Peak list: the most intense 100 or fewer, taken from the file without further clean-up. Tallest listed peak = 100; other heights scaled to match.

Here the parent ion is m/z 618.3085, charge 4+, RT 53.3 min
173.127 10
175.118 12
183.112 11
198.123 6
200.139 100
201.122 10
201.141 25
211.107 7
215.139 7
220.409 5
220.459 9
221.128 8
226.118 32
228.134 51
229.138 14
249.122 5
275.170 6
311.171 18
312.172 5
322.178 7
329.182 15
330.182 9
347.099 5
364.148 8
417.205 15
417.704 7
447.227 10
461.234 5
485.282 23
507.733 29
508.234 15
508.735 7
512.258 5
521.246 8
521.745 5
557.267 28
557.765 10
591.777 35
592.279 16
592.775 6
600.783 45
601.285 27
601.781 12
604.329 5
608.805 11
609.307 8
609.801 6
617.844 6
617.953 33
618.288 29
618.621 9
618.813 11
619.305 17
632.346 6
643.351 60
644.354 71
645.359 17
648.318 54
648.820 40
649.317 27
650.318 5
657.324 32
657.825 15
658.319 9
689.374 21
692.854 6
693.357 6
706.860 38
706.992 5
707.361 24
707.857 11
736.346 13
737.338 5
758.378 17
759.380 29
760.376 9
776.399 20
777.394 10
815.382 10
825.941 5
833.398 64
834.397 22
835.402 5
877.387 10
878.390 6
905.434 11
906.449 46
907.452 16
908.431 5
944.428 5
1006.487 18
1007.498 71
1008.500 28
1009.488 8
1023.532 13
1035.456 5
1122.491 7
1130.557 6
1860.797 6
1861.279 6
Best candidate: RENFCNIHVSLVPQPSSTGEQK (confidence 0.99)
Mods: none
Formula: C105H168N32O35S
Precursor error: -0.9 ppm
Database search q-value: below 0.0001
Order not fixed by the main ion series: R1-I7, P13-Q14, S16-T18, G19-E20, Q21-K22
Peak annotations: 275.170: y2, 417.205: y8^2, 417.704: y8^2+i, 461.234: y4, 507.733: b8^2, 508.234: b8^2+i, 508.735: b8^2+2i, 521.246: y10-17^2, 521.745: y10-17^2+i, 557.267: b9^2, 557.765: b9^2+i, 591.777: b10-18^2, 592.279: b10-18^2+i, 600.783: b10^2, 601.285: b10^2+i, 601.781: b10^2+2i, 648.318: b11-18^2, 648.820: b11-18^2+i, 649.317: b11-18^2+2i, 657.324: b11^2, 657.825: b11^2+i, 706.860: b12^2, 707.361: b12^2+i, 707.857: b12^2+2i, 736.346: y7, 815.382: y8-18, 833.398: y8, 834.397: y8+i, 835.402: y8+2i, 877.387: b7, 878.390: b7+i, 944.428: y9-17

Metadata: Taxonomy: Homo sapiens. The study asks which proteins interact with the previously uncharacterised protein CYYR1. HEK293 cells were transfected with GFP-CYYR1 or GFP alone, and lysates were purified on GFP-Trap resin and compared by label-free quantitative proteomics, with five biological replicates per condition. Sample conditions: strain: HEK293; material: cell lysate; extract: GFP-Trap affinity pull-down. Cleaved with trypsin. Acquisition details: instrument Q Exactive HF-X, fragmentation HCD.